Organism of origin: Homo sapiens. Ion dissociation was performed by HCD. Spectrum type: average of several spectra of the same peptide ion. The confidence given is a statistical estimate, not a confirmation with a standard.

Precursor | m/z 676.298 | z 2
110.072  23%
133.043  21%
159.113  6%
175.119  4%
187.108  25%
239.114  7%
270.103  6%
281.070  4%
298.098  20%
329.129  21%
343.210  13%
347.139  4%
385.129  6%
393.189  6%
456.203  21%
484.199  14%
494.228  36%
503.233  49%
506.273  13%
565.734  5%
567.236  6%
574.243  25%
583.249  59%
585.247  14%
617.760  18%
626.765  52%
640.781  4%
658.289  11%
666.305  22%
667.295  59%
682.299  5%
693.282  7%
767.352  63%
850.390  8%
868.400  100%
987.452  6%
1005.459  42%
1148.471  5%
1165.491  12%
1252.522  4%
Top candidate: VSC(cam)HTTC(cam)YRPA
Match probability: 0.99
Molecular formula: C55H86N18O18S2 | Monoisotopic mass: 1350.5809 Da | Bond coverage: 9 of 10 | Source protein: Keratin-associated protein 4-8 (KRTAP4-8, Q9BYQ9) | Position in protein: 158-168 | Species: Homo sapiens
Identified fragments: 110.07 = immonium H; 133.04 = immonium C(cam); 159.11 = a2; 187.11 = b2; 239.11 = internal HT; 270.10 = internal C(cam)H-28; 298.10 = internal C(cam)H; 329.13 = b3-18; 343.21 = y3; 347.14 = b3; 385.13 = internal SC(cam)H; 456.20 = a4; 484.20 = b4; 494.23 = y8-18^2+; 503.23 = y8^2+; 506.27 = y4; 567.24 = b5-18; 574.24 = b9-18^2+; 583.25 = b9^2+; 585.25 = b5; 617.76 = y10-18^2+; 626.77 = y10^2+; 666.31 = y5; 667.30 = precursor-18^2+; 767.35 = y6; 850.39 = y7-18; 868.40 = y7; 987.45 = y8-18; 1005.46 = y8; 1148.47 = b9-17; 1165.49 = b9; 1252.52 = y10